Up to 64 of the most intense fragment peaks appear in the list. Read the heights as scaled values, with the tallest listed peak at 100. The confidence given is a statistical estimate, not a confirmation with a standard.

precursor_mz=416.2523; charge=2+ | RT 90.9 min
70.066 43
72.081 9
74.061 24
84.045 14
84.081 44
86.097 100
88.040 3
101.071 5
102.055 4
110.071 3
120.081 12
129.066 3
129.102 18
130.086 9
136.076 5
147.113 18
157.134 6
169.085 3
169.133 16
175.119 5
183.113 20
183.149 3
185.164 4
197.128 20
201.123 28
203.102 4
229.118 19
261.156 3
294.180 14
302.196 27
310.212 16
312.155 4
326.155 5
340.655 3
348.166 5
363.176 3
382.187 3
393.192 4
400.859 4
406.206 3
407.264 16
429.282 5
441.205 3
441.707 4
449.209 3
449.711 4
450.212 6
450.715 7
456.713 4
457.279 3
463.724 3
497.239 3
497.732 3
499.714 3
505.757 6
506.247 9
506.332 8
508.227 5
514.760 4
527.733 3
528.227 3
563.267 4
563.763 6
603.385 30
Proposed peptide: LDPVLFK
Probability: 0.99
PTMs: none; Elemental formula: C41H66N8O10; Precursor mass error: -0.2 ppm; Matched intensity: 67%; Bond coverage: 5 of 6; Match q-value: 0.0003; Residues the ladder does not order: L1-D2
Interpreted peaks:
m/z 147.113: y1
m/z 294.180: y2
m/z 407.264: y3
m/z 506.332: y4
m/z 603.385: y5
m/z 302.196: y5^2+
m/z 229.118: b2
m/z 129.102: y1-H2O
m/z 130.086: y1-NH3
m/z 201.123: a2
m/z 169.133: PV-CO internal
m/z 197.128: PV internal
m/z 310.212: PVL internal
m/z 312.155: DPV internal
m/z 457.279: PVLF internal
m/z 70.066: imm. P
m/z 72.081: imm. V
m/z 84.081: imm. K-NH3
m/z 86.097: imm. L/I
m/z 88.040: imm. D
m/z 120.081: imm. F

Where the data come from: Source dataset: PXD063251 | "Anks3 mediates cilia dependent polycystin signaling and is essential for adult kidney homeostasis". Taxonomy: Mus musculus. Sample conditions: strain: Pkd1 flox/flox; Pax8rtTA; TetOCre; material: primary kidney cell culture; extract: anti-Anks3 immunoprecipitate, 75 kDa gel band. The proteins had been digested by trypsin. Spectra from Q Exactive Plus.